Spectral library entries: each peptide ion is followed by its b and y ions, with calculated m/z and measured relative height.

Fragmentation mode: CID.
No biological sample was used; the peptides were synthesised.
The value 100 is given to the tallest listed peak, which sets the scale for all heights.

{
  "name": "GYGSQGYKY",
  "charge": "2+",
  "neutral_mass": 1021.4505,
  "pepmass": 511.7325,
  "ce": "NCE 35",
  "peaks": {"182.081": [29, "y_1"],"221.092": [22, "b_2"],"278.114": [7, "b_3"],"310.176": [38, "y_2"],"329.663": [1, "y_5++"],"365.146": [6, "b_4"],"373.179": [1, "y_6++"],"401.690": [10, "y_7++"],"421.196": [9, "b_8++"],"473.239": [8, "y_3"],"483.222": [8, "y_8++"],"493.204": [22, "b_5"],"530.261": [30, "y_4"],"550.226": [3, "b_6"],"658.320": [10, "y_5"],"713.289": [22, "b_7"],"745.352": [12, "y_6"],"802.373": [100, "y_7"],"841.384": [50, "b_8"],"965.436": [1, "y_8"]}
}

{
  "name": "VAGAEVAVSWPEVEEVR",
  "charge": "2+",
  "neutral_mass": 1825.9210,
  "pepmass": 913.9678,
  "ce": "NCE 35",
  "peaks": {"274.187": [1, "y_2"],"299.171": [1, "b_4"],"403.230": [2, "y_3"],"428.214": [6, "b_5"],"522.261": [1, "y_8++"],"527.282": [8, "b_6"],"532.273": [7, "y_4"],"598.320": [25, "b_7"],"615.312": [1, "y_10++"],"631.341": [3, "y_5"],"697.388": [34, "b_8"],"700.364": [1, "y_12++"],"760.384": [2, "y_6"],"764.886": [4, "y_13++"],"784.420": [12, "b_9"],"800.404": [3, "y_14++"],"828.915": [2, "y_15++"],"857.436": [100, "y_7"],"864.434": [7, "y_16++"],"970.499": [22, "b_10"],"1043.516": [57, "y_8"],"1067.552": [1, "b_11"],"1130.548": [80, "y_9"],"1196.595": [1, "b_12"],"1229.616": [27, "y_10"],"1295.663": [3, "b_13"],"1300.653": [20, "y_11"],"1399.722": [5, "y_12"],"1424.706": [2, "b_14"],"1528.764": [2, "y_13"],"1553.748": [1, "b_15"],"1652.817": [2, "b_16"]}
}

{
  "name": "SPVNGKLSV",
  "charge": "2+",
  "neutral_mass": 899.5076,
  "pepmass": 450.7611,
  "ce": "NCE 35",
  "peaks": {"185.092": [23, "b_2"],"205.118": [14, "y_2"],"284.160": [29, "b_3"],"292.164": [1, "b_6++"],"318.202": [16, "y_3"],"348.706": [3, "b_7++"],"358.719": [21, "y_7++"],"392.222": [27, "b_8++"],"398.203": [19, "b_4"],"407.245": [70, "y_8++"],"446.297": [1, "y_4"],"455.225": [1, "b_5"],"503.319": [40, "y_5"],"583.320": [61, "b_6"],"617.362": [100, "y_6"],"696.404": [18, "b_7"],"716.430": [46, "y_7"],"783.436": [20, "b_8"],"813.483": [1, "y_8"]}
}

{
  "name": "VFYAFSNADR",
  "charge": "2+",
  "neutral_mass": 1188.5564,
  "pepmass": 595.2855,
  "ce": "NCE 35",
  "peaks": {"175.119": [1, "y_1"],"247.144": [27, "b_2"],"290.146": [7, "y_2"],"355.167": [1, "y_6++"],"361.183": [7, "y_3"],"390.685": [1, "y_7++"],"410.207": [28, "b_3"],"472.217": [37, "y_8++"],"475.226": [17, "y_4"],"481.245": [32, "b_4"],"545.751": [9, "y_9++"],"562.258": [52, "y_5"],"628.313": [26, "b_5"],"709.326": [79, "y_6"],"715.345": [8, "b_6"],"780.363": [52, "y_7"],"829.388": [2, "b_7"],"900.425": [5, "b_8"],"943.427": [100, "y_8"],"1015.452": [4, "b_9"],"1090.495": [2, "y_9"]}
}

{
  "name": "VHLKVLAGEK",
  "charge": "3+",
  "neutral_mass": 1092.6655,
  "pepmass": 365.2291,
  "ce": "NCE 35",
  "peaks": {"119.071": [1, "b_2++"],"147.113": [13, "y_1"],"167.092": [2, "y_3++"],"202.611": [4, "y_4++"],"237.135": [60, "b_2"],"239.660": [13, "b_4++"],"259.153": [14, "y_5++"],"276.155": [6, "y_2"],"289.195": [18, "b_5++"],"333.177": [37, "y_3"],"345.737": [62, "b_6++"],"350.219": [39, "b_3"],"372.734": [7, "y_7++"],"381.255": [12, "b_7++"],"404.214": [74, "y_4"],"409.766": [6, "b_8++"],"429.276": [100, "y_8++"],"474.287": [30, "b_9++"],"478.314": [16, "b_4"],"497.806": [92, "y_9++"],"517.298": [33, "y_5"],"577.382": [14, "b_5"],"616.366": [26, "y_6"],"690.466": [2, "b_6"],"744.461": [3, "y_7"],"761.503": [1, "b_7"],"818.525": [1, "b_8"],"857.545": [1, "y_8"]}
}

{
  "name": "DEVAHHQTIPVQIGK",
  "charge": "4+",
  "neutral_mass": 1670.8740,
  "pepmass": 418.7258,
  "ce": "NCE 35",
  "peaks": {"147.113": [4, "y_1"],"159.113": [2, "y_3++"],"204.134": [9, "y_2"],"223.142": [9, "y_4++"],"230.438": [1, "b_6+++"],"245.077": [2, "b_2"],"273.124": [1, "b_7+++"],"306.807": [1, "b_8+++"],"317.218": [64, "y_3"],"321.203": [12, "y_6++"],"344.145": [3, "b_3"],"344.502": [3, "b_9+++"],"345.154": [2, "b_6++"],"374.221": [3, "y_10+++"],"376.853": [60, "b_10+++"],"409.875": [48, "b_11+++"],"428.269": [19, "y_8++"],"443.586": [4, "y_12+++"],"445.277": [56, "y_4"],"452.562": [89, "b_12+++"],"459.707": [5, "b_8++"],"476.609": [5, "y_13+++"],"490.256": [10, "b_13+++"],"492.298": [15, "y_9++"],"509.263": [2, "b_14+++"],"516.249": [100, "b_9++"],"544.345": [3, "y_5"],"552.241": [1, "b_5"],"564.775": [76, "b_10++"],"614.309": [100, "b_11++"],"629.357": [1, "y_11++"],"641.398": [6, "y_6"],"664.875": [1, "y_12++"],"678.339": [21, "b_12++"],"689.300": [2, "b_6"],"734.881": [1, "b_13++"],"754.482": [1, "y_7"],"763.392": [1, "b_14++"],"918.406": [1, "b_8"],"983.588": [1, "y_9"],"1031.490": [1, "b_9"],"1120.647": [1, "y_10"]}
}

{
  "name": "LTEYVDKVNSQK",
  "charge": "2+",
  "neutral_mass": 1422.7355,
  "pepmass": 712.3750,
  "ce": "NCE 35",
  "peaks": {"215.139": [2, "b_2"],"275.171": [2, "y_2"],"344.182": [6, "b_3"],"352.208": [1, "y_6++"],"362.203": [7, "y_3"],"409.722": [1, "y_7++"],"425.221": [1, "b_7++"],"459.256": [6, "y_8++"],"476.246": [15, "y_4"],"507.245": [8, "b_4"],"531.777": [3, "b_9++"],"540.788": [25, "y_9++"],"575.293": [16, "b_10++"],"575.315": [16, "y_5"],"605.309": [21, "y_10++"],"606.313": [17, "b_5"],"639.322": [1, "b_11++"],"655.833": [29, "y_11++"],"703.410": [100, "y_6"],"721.340": [3, "b_6"],"818.437": [43, "y_7"],"849.435": [3, "b_7"],"917.505": [29, "y_8"],"948.504": [12, "b_8"],"1062.547": [10, "b_9"],"1080.568": [19, "y_9"],"1149.579": [4, "b_10"],"1209.611": [12, "y_10"],"1277.637": [5, "b_11"],"1310.659": [1, "y_11"]}
}

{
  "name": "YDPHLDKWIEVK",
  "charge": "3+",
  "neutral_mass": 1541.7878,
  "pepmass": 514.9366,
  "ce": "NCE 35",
  "peaks": {"147.113": [1, "y_1"],"188.116": [1, "y_3++"],"246.181": [16, "y_2"],"257.108": [1, "b_4++"],"279.098": [34, "b_2"],"337.697": [3, "y_5++"],"371.164": [1, "b_6++"],"375.224": [2, "y_3"],"376.150": [1, "b_3"],"459.258": [2, "y_7++"],"488.308": [7, "y_4"],"515.800": [1, "y_8++"],"528.251": [3, "b_8++"],"584.330": [11, "y_9++"],"584.793": [11, "b_9++"],"626.293": [3, "b_5"],"632.856": [100, "y_10++"],"649.314": [39, "b_10++"],"674.387": [6, "y_5"],"690.370": [18, "y_11++"],"698.848": [4, "b_11++"],"741.320": [3, "b_6"],"802.482": [2, "y_6"],"869.415": [2, "b_7"],"917.509": [1, "y_7"],"1030.593": [2, "y_8"],"1055.495": [1, "b_8"],"1167.652": [1, "y_9"],"1168.579": [1, "b_9"],"1297.621": [1, "b_10"]}
}

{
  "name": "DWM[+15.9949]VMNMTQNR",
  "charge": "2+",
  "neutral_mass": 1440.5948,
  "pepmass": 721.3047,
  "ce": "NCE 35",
  "peaks": {"289.162": [32, "y_2"],"302.114": [14, "b_2"],"325.158": [2, "y_5++"],"382.179": [3, "y_6++"],"417.220": [37, "y_3"],"449.149": [46, "b_3"],"497.234": [8, "y_8++"],"518.268": [91, "y_4"],"548.217": [58, "b_4"],"570.752": [38, "y_9++"],"649.309": [36, "y_5"],"663.791": [27, "y_10++"],"679.258": [68, "b_5"],"763.352": [89, "y_6"],"793.301": [21, "b_6"],"894.392": [100, "y_7"],"924.341": [59, "b_7"],"993.460": [65, "y_8"],"1025.389": [21, "b_8"],"1140.496": [26, "y_9"],"1153.448": [27, "b_9"],"1267.490": [8, "b_10"]}
}

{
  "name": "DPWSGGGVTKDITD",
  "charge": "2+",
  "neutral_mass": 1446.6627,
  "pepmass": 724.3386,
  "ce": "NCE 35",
  "peaks": {"213.087": [1, "b_2"],"235.092": [12, "y_2"],"348.177": [1, "y_3"],"396.211": [1, "y_7++"],"399.166": [4, "b_3"],"453.232": [1, "y_9++"],"463.203": [2, "y_4"],"486.198": [5, "b_4"],"493.241": [2, "b_10++"],"525.259": [2, "y_11++"],"543.220": [5, "b_5"],"550.754": [14, "b_11++"],"591.298": [18, "y_5"],"600.241": [5, "b_6"],"607.296": [19, "b_12++"],"618.299": [11, "y_12++"],"657.820": [100, "b_13++"],"666.825": [12, "y_13++"],"692.346": [21, "y_6"],"756.331": [11, "b_8"],"791.415": [3, "y_7"],"848.436": [3, "y_8"],"857.379": [7, "b_9"],"905.457": [5, "y_9"],"962.479": [11, "y_10"],"985.474": [7, "b_10"],"1049.511": [8, "y_11"],"1100.501": [12, "b_11"],"1213.585": [43, "b_12"],"1235.590": [4, "y_12"],"1314.632": [1, "b_13"],"1332.643": [1, "y_13"]}
}

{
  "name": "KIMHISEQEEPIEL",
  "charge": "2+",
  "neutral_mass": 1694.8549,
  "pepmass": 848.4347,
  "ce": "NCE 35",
  "peaks": {"242.186": [1, "b_2"],"261.145": [1, "y_2"],"373.227": [2, "b_3"],"374.229": [1, "y_3"],"420.226": [1, "b_7++"],"471.281": [24, "y_4"],"484.255": [1, "b_8++"],"510.286": [4, "b_4"],"548.776": [2, "b_9++"],"600.324": [3, "y_5"],"613.298": [6, "b_10++"],"623.370": [15, "b_5"],"661.824": [16, "b_11++"],"662.325": [16, "y_11++"],"710.402": [5, "b_6"],"718.366": [51, "b_12++"],"727.845": [1, "y_12++"],"729.367": [1, "y_6"],"782.887": [100, "b_13++"],"784.387": [12, "y_13++"],"839.444": [9, "b_7"],"857.425": [1, "y_7"],"967.503": [7, "b_8"],"986.468": [1, "y_8"],"1073.500": [6, "y_9"],"1096.546": [14, "b_9"],"1186.584": [2, "y_10"],"1225.588": [68, "b_10"],"1322.641": [1, "b_11"],"1323.643": [5, "y_11"],"1435.725": [6, "b_12"],"1454.683": [2, "y_12"],"1564.768": [1, "b_13"],"1567.767": [1, "y_13"]}
}

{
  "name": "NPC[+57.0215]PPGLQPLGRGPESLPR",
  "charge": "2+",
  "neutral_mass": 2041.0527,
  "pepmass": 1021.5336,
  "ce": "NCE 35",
  "peaks": {"372.134": [4, "b_3"],"385.256": [2, "y_3"],"469.186": [1, "b_4"],"472.288": [37, "y_4"],"541.309": [1, "y_10++"],"566.239": [1, "b_5"],"601.330": [2, "y_5"],"623.261": [1, "b_6"],"644.335": [2, "b_12++"],"698.383": [7, "y_6"],"710.407": [2, "y_13++"],"721.372": [2, "b_14++"],"736.345": [3, "b_7"],"755.405": [23, "y_7"],"785.893": [1, "b_15++"],"787.444": [6, "y_15++"],"829.409": [3, "b_16++"],"835.970": [100, "y_16++"],"864.403": [6, "b_8"],"885.951": [4, "b_17++"],"911.506": [1, "y_8"],"934.478": [3, "b_18++"],"964.512": [35, "y_18++"],"968.527": [28, "y_9"],"1074.540": [2, "b_10"],"1081.611": [1, "y_10"],"1131.562": [1, "b_11"],"1178.664": [7, "y_11"],"1287.663": [10, "b_12"],"1306.723": [2, "y_12"],"1344.684": [3, "b_13"],"1419.807": [1, "y_13"],"1441.737": [7, "b_14"],"1476.828": [1, "y_14"],"1570.779": [22, "b_15"],"1573.881": [2, "y_15"],"1657.812": [3, "b_16"],"1670.934": [5, "y_16"],"1770.896": [5, "b_17"],"1830.964": [1, "y_17"],"1867.948": [2, "b_18"]}
}

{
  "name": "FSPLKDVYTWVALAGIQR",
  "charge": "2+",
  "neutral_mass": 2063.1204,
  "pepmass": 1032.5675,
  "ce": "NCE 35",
  "peaks": {"303.178": [2, "y_2"],"332.160": [1, "b_3"],"416.262": [2, "y_3"],"445.245": [4, "b_4"],"473.283": [22, "y_4"],"507.298": [1, "y_9++"],"526.277": [1, "b_9++"],"544.320": [22, "y_5"],"573.340": [3, "b_5"],"619.316": [1, "b_10++"],"639.354": [1, "y_11++"],"657.404": [23, "y_6"],"688.366": [7, "b_6"],"728.441": [44, "y_7"],"746.401": [1, "y_13++"],"787.435": [21, "b_7"],"796.430": [1, "b_14++"],"810.449": [17, "y_14++"],"827.510": [31, "y_8"],"866.991": [1, "y_15++"],"881.482": [1, "b_16++"],"915.517": [100, "y_16++"],"945.512": [1, "b_17++"],"950.498": [17, "b_8"],"1013.589": [33, "y_9"],"1051.546": [6, "b_9"],"1114.637": [43, "y_10"],"1237.625": [10, "b_10"],"1277.700": [64, "y_11"],"1336.694": [14, "b_11"],"1376.769": [24, "y_12"],"1407.731": [7, "b_12"],"1491.795": [47, "y_13"],"1520.815": [8, "b_13"],"1591.852": [9, "b_14"],"1619.890": [8, "y_14"],"1648.873": [1, "b_15"],"1732.974": [2, "y_15"],"1761.957": [1, "b_16"],"1830.027": [1, "y_16"],"1890.016": [1, "b_17"],"1917.059": [1, "y_17"]}
}

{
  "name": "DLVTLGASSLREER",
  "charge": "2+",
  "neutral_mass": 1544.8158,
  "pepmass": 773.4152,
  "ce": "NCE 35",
  "peaks": {"229.118": [2, "b_2"],"304.162": [22, "y_2"],"328.187": [2, "b_3"],"429.234": [3, "b_4"],"433.204": [3, "y_3"],"438.730": [1, "y_7++"],"474.249": [1, "y_8++"],"502.760": [2, "y_9++"],"542.318": [1, "b_5"],"557.317": [1, "b_11++"],"559.302": [3, "y_10++"],"589.305": [1, "y_4"],"599.340": [1, "b_6"],"609.826": [4, "y_11++"],"659.360": [4, "y_12++"],"670.377": [1, "b_7"],"686.359": [1, "b_13++"],"702.389": [3, "y_5"],"715.902": [100, "y_13++"],"757.409": [1, "b_8"],"789.421": [1, "y_6"],"844.441": [1, "b_9"],"876.453": [2, "y_7"],"947.490": [1, "y_8"],"957.525": [1, "b_10"],"1004.512": [5, "y_9"],"1113.626": [4, "b_11"],"1117.596": [3, "y_10"],"1218.644": [2, "y_11"],"1242.669": [30, "b_12"],"1317.712": [1, "y_12"],"1371.711": [13, "b_13"]}
}